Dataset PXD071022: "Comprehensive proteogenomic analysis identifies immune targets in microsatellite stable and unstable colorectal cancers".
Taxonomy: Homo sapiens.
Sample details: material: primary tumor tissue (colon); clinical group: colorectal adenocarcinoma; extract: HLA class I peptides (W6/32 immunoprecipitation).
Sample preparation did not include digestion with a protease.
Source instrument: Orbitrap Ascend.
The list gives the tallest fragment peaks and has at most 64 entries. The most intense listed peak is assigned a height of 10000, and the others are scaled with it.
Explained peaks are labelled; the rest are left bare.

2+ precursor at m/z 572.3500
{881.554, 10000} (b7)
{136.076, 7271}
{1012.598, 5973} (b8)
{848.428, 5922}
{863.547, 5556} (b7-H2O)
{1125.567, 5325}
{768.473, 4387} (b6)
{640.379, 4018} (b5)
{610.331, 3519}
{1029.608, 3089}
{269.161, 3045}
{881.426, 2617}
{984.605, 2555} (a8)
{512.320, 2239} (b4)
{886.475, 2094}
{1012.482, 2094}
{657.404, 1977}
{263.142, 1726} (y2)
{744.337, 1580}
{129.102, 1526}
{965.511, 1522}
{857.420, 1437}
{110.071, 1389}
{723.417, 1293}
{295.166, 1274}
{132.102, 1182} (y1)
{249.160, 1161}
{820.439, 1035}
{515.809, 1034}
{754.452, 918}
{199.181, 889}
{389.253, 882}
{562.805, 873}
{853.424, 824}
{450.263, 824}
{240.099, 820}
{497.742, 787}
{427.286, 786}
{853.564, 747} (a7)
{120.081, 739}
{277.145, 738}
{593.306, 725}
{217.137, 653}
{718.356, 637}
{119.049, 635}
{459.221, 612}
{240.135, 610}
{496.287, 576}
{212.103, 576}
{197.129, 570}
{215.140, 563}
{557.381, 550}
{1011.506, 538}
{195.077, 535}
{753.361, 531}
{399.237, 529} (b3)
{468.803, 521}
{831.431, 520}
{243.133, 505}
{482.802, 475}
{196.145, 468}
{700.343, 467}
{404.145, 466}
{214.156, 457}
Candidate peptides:
* REIIQKLML, confident
Modifications: none; Monoisotopic mass: 1142.6846 Da; Error: +0.8 ppm; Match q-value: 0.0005; Neutral mass: 1142.685 Da; Stretches of unproven order: R1-I3
Another precursor seems to contribute: QEYINNIHL (2+), giving y2 at 269.161 | y4 at 496.287 | y5 at 610.331 | y6 at 723.417 | y7 at 886.475 | b8 at 1012.482